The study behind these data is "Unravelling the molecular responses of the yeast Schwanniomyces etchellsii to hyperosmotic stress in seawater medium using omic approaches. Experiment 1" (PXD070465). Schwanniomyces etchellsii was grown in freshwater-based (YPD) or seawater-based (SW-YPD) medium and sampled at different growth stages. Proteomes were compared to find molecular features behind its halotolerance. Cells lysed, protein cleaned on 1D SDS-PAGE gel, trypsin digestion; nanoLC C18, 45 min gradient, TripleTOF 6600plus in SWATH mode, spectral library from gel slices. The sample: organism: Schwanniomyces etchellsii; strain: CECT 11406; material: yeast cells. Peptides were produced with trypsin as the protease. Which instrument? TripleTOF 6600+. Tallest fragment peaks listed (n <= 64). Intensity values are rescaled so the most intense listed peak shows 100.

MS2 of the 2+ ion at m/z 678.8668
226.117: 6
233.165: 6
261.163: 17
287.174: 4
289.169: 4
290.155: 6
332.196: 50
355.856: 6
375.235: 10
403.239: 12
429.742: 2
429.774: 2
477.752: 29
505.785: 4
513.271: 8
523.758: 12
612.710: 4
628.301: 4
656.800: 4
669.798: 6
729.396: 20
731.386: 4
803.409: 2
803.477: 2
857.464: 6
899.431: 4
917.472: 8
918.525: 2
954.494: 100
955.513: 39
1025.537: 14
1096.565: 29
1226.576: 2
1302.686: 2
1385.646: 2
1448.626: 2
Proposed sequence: IFAAPQPETLNR (90%)
Calculated mass: 1355.7197 Da
Precursor mass error: -0.5 ppm
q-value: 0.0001
Order taken from the database: I1-F2, P7-R12
Fragment matches:
m/z 729.396: y6
m/z 857.464: y7
m/z 954.494: y8
m/z 477.752: y8^2+
m/z 1025.537: y9
m/z 513.271: y9^2+
m/z 1096.565: y10
m/z 261.163: b2
m/z 332.196: b3
m/z 403.239: b4
m/z 233.165: a2
m/z 226.117: internal-PQ